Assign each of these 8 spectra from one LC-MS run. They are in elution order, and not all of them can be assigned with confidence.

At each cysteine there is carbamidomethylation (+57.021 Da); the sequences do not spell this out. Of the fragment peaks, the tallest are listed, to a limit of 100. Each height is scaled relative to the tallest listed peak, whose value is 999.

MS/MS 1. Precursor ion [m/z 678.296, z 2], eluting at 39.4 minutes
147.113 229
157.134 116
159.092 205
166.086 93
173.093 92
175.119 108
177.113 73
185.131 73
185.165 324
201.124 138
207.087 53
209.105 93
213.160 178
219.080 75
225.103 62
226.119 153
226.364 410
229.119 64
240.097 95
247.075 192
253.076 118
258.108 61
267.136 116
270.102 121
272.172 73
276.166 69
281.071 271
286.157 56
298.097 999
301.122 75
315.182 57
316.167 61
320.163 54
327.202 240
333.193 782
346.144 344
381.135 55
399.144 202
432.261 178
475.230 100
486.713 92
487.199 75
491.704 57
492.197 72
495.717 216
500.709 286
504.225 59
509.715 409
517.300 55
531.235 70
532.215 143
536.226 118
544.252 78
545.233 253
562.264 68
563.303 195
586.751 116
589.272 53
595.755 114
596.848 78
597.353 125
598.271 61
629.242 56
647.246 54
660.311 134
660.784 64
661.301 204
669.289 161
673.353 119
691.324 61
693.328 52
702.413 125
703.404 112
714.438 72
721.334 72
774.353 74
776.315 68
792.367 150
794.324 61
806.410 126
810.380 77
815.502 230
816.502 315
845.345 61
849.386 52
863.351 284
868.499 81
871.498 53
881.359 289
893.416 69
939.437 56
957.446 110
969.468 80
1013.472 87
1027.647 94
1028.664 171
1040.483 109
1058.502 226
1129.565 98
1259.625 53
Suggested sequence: CHTFTFSHATF
Conf.: 0.99
Molecular formula: C62H82N16O17S
Order not shown by the fragments: C1-H2, T5-F6
Interpreted peaks: 166.086 [y1]; 267.136 [y2]; 270.102 [a2]; 298.097 [b2]; 320.163 [y3-H2O]; 381.135 [b3-H2O]; 399.144 [b3]; 475.230 [y4]; 500.709 [b8-H2O++]; 509.715 [b8++]; 536.226 [b9-H2O++]; 544.252 [y5-H2O]; 545.233 [b9++]; 562.264 [y5]; 586.751 [b10-H2O++]; 589.272 [y10-H2O++]; 595.755 [b10++]; 629.242 [b5-H2O]; 669.289 [p-H2O++]; 691.324 [y6-H2O]; 776.315 [b6-H2O]; 792.367 [y7-H2O]; 794.324 [b6]; 810.380 [y7]; 863.351 [b7-H2O]; 881.359 [b7]; 939.437 [y8-H2O]; 957.446 [y8]; 1040.483 [y9-H2O]; 1058.502 [y9]

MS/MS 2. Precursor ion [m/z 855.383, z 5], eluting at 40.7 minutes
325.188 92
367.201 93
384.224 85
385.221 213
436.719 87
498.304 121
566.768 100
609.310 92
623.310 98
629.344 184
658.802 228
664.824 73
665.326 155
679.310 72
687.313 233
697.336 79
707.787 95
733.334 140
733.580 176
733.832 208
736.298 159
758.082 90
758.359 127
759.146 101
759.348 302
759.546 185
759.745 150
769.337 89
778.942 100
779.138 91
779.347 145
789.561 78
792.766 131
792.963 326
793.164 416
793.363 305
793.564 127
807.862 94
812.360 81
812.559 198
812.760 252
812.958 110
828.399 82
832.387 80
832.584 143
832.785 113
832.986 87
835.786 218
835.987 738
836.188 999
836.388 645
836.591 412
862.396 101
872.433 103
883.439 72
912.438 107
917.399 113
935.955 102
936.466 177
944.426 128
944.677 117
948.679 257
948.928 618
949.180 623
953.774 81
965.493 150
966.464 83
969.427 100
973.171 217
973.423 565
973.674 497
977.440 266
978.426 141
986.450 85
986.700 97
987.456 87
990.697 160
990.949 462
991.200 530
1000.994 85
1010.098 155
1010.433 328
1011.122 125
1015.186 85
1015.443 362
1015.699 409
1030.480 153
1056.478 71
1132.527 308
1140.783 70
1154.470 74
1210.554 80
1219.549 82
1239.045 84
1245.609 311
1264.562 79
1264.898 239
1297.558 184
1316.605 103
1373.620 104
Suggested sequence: SKPAPSESAGYGIPLKDGDEKTDEEAEGPYS(ph)DNEMLTHK
Conf.: 0.90
Molecular formula: C178H275N46O72PS
Order not shown by the fragments: S1-K2, P3-A4, P5-G10, Y11-G12, P14-D19, E20-E27, P29-Y30, N33-E34, T37-K39
Interpreted peaks: 367.201 [b4-NH3]; 384.224 [b4]; 385.221 [y3]; 436.719 [y7++]; 498.304 [y4]; 566.768 [b12++]; 623.310 [b13++]; 629.344 [y5]; 658.802 [y11-H3PO4++]; 687.313 [y12-H3PO4++]; 707.787 [y11++]; 736.298 [y12++]; 812.360 [y37^5]; 812.559 [y37^5 13C]; 812.760 [y37^5 13C2]; 812.958 [y37^5 13C3]; 835.786 [p-H3PO4^5]; 835.987 [p-H3PO4^5 13C]; 836.188 [p-H3PO4^5 13C2]; 836.388 [p-H3PO4^5 13C3]; 872.433 [y7]; 912.438 [b10]; 935.955 [b19++]; 953.774 [b28+++]; 987.456 [y8]; 1010.098 [y26+++]; 1010.433 [y26+++ 13C]; 1056.478 [y9-H3PO4]; 1132.527 [b12]; 1154.470 [y9]; 1219.549 [y10-H3PO4]; 1245.609 [b13]; 1316.605 [y11-H3PO4]; 1373.620 [y12-H3PO4]

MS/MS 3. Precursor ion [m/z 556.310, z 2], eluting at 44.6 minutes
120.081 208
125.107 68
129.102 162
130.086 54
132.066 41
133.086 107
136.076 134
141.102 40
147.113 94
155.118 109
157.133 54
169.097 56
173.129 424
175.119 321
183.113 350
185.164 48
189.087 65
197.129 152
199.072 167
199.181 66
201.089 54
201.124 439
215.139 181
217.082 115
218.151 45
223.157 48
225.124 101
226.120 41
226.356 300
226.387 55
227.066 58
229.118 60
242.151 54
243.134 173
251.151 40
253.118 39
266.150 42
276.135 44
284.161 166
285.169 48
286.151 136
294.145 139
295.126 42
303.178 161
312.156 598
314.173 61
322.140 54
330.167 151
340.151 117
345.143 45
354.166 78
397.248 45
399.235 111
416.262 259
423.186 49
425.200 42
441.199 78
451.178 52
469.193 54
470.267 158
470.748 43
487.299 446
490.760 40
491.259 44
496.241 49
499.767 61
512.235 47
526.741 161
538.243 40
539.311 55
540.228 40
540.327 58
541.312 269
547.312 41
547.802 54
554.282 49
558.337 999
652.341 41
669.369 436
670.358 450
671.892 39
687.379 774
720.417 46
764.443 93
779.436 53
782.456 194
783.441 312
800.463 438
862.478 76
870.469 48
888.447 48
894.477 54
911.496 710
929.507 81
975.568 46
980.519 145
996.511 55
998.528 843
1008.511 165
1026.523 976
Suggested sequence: LSE(-h2o)LEAALQR
Conf.: 0.70
Alternative assignments: LSELE(-h2o)AALQR (confidence 0.10); none of these (confidence 0.20)
Too few site-determining ions to place the modification firmly.
Interpreted peaks, assuming the first: 173.129 [a2]; 175.119 [y1]; 183.113 [b2-H2O]; 197.129 [E(-h2o)L-CO internal]; 199.072 [SE(-h2o) internal]; 201.089 [EA internal]; 201.124 [b2]; 215.139 [LE-CO internal]; 225.124 [E(-h2o)L internal]; 242.151 [LQ internal]; 243.134 [LE internal]; 284.161 [a3]; 285.169 [y2-H2O]; 286.151 [y2-NH3]; 294.145 [b3-H2O]; 303.178 [y2]; 312.156 [b3]; 314.173 [LEA internal]; 354.166 [E(-h2o)LE internal]; 399.235 [y3-NH3]; 416.262 [y3]; 425.200 [E(-h2o)LEA internal]; 441.199 [SE(-h2o)LE internal]; 487.299 [y4]; 490.760 [y9-H2O++]; 491.259 [y9-NH3++]; 499.767 [y9++]; 541.312 [y5-NH3]; 547.802 [p-NH3++]; 554.282 [b5]; 558.337 [y5]; 669.369 [y6-H2O]; 670.358 [y6-NH3]; 687.379 [y6]; 782.456 [y7-H2O]; 783.441 [y7-NH3]; 800.463 [y7]; 894.477 [y8-NH3]; 911.496 [y8]; 980.519 [y9-H2O]; 998.528 [y9]

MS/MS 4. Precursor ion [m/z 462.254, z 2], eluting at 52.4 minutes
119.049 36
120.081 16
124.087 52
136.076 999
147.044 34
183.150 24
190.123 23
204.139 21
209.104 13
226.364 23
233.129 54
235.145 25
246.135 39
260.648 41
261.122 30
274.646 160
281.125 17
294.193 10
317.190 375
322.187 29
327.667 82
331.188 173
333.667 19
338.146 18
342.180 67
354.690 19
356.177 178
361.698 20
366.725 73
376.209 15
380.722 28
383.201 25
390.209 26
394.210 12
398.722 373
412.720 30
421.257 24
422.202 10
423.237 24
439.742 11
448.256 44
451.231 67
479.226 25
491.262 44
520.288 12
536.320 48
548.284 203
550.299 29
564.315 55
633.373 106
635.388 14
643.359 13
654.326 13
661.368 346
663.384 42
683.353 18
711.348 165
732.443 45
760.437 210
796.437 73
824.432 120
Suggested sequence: YPVLFQ(deam)R
Conf.: 0.55
Alternative assignments: none of these (confidence 0.45)
Interpreted peaks: 120.081 [Imm-F]; 136.076 [Imm-Y]; 233.129 [a2]; 261.122 [b2]; 342.180 [b3-H2O]; 380.722 [y6++]; 451.231 [y3]; 564.315 [y4]; 663.384 [y5]; 760.437 [y6]

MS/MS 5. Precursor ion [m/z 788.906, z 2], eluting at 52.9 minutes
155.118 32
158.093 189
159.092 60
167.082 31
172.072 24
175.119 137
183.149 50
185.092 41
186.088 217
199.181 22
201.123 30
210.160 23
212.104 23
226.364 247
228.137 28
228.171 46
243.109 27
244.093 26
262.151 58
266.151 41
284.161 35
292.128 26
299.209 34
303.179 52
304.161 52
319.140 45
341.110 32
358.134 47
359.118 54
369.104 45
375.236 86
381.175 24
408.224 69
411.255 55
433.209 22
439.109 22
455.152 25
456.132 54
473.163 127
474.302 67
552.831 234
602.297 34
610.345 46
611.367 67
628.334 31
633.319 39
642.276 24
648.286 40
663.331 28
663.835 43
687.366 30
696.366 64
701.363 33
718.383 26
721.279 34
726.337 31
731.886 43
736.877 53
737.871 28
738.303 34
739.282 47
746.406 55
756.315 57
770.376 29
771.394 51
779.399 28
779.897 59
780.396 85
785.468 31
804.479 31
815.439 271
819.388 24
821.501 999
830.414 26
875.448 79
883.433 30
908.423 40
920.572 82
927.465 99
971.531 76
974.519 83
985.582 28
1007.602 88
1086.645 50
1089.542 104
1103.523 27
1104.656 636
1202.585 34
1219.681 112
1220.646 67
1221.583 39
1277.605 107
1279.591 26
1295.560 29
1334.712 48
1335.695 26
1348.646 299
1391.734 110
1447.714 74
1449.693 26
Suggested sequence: NAGDDPSVPLHVLSR
Conf.: 0.99
Molecular formula: C67H109N21O23
Order not shown by the fragments: P9-L10
Interpreted peaks: 158.093 [a2]; 167.082 [PS-H2O internal]; 175.119 [y1]; 185.092 [PS internal]; 186.088 [b2]; 201.123 [LS internal]; 243.109 [b3]; 244.093 [AGD internal]; 262.151 [y2]; 266.151 [PSV-H2O internal]; 284.161 [PSV internal]; 341.110 [b4-NH3]; 358.134 [b4]; 359.118 [AGDD internal]; 375.236 [y3]; 411.255 [y7++]; 455.152 [b5-H2O]; 456.132 [b5-NH3]; 473.163 [b5]; 474.302 [y4]; 552.831 [y10++]; 610.345 [y11++]; 611.367 [y5]; 687.366 [y13-H2O++]; 696.366 [y13++]; 731.886 [y14++]; 738.303 [b8-H2O]; 739.282 [b8-NH3]; 756.315 [b8]; 779.897 [p-H2O++]; 780.396 [p-NH3++]; 804.479 [y7-NH3]; 821.501 [y7]; 920.572 [y8]; 1007.602 [y9]; 1086.645 [y10-H2O]; 1103.523 [b11]; 1104.656 [y10]; 1202.585 [b12]; 1219.681 [y11]; 1334.712 [y12]; 1391.734 [y13]

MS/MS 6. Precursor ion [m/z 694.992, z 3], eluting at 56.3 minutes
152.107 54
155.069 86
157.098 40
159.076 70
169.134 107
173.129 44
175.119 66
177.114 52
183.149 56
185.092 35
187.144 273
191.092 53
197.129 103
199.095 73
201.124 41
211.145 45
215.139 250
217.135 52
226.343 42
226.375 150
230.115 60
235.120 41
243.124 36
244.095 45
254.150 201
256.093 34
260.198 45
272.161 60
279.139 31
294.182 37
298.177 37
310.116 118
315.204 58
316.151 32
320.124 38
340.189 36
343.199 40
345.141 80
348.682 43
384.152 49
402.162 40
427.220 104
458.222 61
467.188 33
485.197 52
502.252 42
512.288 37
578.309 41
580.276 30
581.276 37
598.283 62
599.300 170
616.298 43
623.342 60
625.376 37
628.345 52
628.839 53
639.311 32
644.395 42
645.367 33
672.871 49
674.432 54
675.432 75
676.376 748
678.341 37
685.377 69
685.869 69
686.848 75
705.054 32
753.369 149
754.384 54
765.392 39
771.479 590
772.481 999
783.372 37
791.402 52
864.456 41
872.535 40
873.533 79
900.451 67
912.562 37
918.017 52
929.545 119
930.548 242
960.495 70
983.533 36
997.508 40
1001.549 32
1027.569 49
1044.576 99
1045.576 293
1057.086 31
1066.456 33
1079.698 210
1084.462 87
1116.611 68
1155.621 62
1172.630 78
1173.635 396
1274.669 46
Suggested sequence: SPLEPVCEDGPFGPPPEEK isolated at M+2
Conf.: 0.90
Molecular formula: C92H137N21O32S
Order not shown by the fragments: S1-P2, P5-V6, E8-G10, F12-G13, P16-K19
Interpreted peaks: 157.098 [a2]; 185.092 [b2]; 298.177 [b3]; 348.682 [y6++]; 427.220 [b4]; 502.252 [y4]; 599.300 [y5]; 623.342 [b6]; 678.341 [y6-H2O]; 783.372 [b7]; 900.451 [y8]; 997.508 [y9]; 1066.456 [b10-H2O]; 1084.462 [b10]

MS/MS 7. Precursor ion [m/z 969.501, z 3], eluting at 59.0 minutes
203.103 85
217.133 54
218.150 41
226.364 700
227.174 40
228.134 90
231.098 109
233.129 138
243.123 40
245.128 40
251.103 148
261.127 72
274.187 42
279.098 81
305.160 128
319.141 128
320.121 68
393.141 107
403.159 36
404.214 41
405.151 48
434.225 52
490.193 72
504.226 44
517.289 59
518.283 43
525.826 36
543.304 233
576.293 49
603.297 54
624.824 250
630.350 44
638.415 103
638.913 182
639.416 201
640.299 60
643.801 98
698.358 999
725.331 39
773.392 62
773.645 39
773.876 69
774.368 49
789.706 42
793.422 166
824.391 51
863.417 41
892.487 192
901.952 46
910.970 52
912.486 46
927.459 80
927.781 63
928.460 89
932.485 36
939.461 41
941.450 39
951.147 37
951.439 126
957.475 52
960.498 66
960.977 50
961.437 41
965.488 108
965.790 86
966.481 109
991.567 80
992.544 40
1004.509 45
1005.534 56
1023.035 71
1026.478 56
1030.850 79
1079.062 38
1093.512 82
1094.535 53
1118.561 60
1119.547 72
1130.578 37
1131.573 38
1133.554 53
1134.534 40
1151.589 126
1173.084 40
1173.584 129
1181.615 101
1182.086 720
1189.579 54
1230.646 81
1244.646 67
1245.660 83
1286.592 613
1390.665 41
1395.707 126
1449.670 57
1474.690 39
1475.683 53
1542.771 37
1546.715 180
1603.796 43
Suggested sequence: DPEPAFQRSASTAGDIACAFRPVKSVK isolated at M+1
Conf.: 0.20
Alternative assignments: LIGIIGAVTM(ox)AGIMAADRSESPSLTQER isolated at M+3 (confidence 0.15); LIGIIGAVTMAGIM(ox)AADRSESPSLTQER isolated at M+3 (confidence 0.10); none of these (confidence 0.55)
Interpreted peaks, assuming the first: 639.416 [y6-H2O]; 941.450 [b8]; 1245.660 [y11-NH3]; 1395.707 [y26++]

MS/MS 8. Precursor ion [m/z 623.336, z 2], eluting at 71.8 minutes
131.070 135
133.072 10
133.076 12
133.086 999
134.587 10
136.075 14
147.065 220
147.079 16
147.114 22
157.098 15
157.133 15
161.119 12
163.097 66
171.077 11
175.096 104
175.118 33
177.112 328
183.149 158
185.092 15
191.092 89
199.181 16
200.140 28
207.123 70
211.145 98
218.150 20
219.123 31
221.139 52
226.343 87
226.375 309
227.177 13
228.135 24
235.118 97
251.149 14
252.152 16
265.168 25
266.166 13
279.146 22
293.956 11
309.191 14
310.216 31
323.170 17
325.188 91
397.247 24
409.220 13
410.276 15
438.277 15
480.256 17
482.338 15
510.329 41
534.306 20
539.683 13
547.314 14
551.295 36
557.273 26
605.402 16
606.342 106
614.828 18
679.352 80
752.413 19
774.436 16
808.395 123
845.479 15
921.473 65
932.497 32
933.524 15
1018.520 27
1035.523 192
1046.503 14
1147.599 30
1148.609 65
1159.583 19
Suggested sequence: PLNLEQAAYAR
Conf.: 0.99
Molecular formula: C55H88N16O17
Order not shown by the fragments: Y9-A10
Interpreted peaks: 136.075 [Imm-Y]; 175.118 [y1]; 183.149 [a2]; 211.145 [b2]; 325.188 [b3]; 409.220 [y3]; 410.276 [a4]; 438.277 [b4]; 480.256 [y4]; 551.295 [y5]; 614.828 [p-NH3++]; 679.352 [y6]; 808.395 [y7]; 921.473 [y8]; 1035.523 [y9]; 1148.609 [y10]

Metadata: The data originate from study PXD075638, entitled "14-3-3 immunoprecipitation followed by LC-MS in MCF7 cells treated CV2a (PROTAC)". Derived from Homo sapiens. Sample conditions: strain: MCF7; material: cells; extract: pan-14-3-3 immunoprecipitation. The proteins underwent trypsin digestion. Instrument: Orbitrap Exploris 480; fragmentation: HCD.